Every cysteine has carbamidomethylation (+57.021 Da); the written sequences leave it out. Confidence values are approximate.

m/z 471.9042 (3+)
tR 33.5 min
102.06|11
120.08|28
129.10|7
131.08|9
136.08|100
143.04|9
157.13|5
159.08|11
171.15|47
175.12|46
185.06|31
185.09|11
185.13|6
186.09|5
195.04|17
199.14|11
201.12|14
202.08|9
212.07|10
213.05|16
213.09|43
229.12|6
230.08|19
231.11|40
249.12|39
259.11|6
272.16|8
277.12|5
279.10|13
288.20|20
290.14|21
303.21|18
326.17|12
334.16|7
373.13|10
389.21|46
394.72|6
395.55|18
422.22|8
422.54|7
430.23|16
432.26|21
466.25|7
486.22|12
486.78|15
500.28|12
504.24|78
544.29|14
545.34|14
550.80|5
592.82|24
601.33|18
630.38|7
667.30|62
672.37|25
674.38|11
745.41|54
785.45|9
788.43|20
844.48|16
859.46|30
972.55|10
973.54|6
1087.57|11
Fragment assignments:
* 175.12 = y_1
* 303.21 = y_2
* 432.26 = y_3
* 545.34 = y_4
* 674.38 = y_5
* 788.43 = y_6
* 394.72 = y_6^2
* 859.46 = y_7
* 430.23 = y_7^2
* 972.55 = y_8
* 486.78 = y_8^2
* 1087.57 = y_9
* 544.29 = y_9^2
* 592.82 = y_10^2
* 395.55 = y_10^3
* 230.08 = b_2
* 212.07 = b_2-H2O
* 213.05 = b_2-NH3
* 202.08 = a_2
* 326.17 = int(PDI)
* 486.22 = int(NEIE)
* 102.06 = imm(E)
Rank 1: DNPDIANEIEKR (0.99)
Formula: C58H96N18O23
Mass error: +0.8 ppm
Bonds covered: 10 of 11
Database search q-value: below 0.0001
Organism: Amycolatopsis mediterranei
Precursor neutral mass: 1412.691 Da
Stretches of unproven order: D1-N2

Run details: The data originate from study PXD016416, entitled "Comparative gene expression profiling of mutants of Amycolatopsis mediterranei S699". Organism of origin: Amycolatopsis mediterranei S699. Protein digestion was performed with trypsin. MS/MS acquired on Q Exactive.